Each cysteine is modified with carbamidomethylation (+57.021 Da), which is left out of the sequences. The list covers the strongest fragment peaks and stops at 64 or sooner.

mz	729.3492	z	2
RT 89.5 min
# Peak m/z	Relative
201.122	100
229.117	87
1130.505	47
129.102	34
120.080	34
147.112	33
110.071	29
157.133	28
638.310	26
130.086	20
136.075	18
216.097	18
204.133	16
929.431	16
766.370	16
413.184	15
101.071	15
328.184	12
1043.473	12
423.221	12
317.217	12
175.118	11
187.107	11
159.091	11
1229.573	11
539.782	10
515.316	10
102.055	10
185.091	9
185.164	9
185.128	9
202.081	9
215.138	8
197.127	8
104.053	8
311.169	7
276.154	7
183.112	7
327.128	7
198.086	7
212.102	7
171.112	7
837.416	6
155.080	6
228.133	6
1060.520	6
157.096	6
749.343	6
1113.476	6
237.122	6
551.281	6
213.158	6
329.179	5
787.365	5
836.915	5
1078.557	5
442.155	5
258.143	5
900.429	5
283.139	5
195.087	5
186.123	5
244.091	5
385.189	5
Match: DLVSNYQSQFEK
Match probability: 99%
Modified residues: none
Formula: C64H96N16O23
Calculated mass: 1456.6834 Da
Precursor mass error: +0.3 ppm
Matched intensity: 65%
Source protein: Nucleoporin NUP188 (NUP188, A0A671W7S5)
Neutral mass: 1456.684 Da
Fragment annotation:
ion	m/z
imm. Q	101.071
imm. E	102.055
imm. F	120.080
y1-H2O	129.102
y1-NH3	130.086
imm. Y	136.075
y1	147.112
int LV-CO	185.164
int VS	187.107
int QS-H2O	198.086
a2	201.122
int SN	202.081
int LV	213.158
int QS	216.097
b2	229.117
y2-H2O	258.143
y2	276.154
b3	328.184
y3	423.221
y4	551.281
y5	638.310
y6-NH3	749.343
y6	766.370
y7	929.431
y8	1043.473
y9-NH3	1113.476
y9	1130.505
y10	1229.573

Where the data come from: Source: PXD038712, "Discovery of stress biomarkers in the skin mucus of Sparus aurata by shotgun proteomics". organism=Sparus aurata. Recorded for this sample: material: skin mucus; treatment: hypoxia. Proteolysis was carried out with trypsin. Acquisition was done on Q Exactive.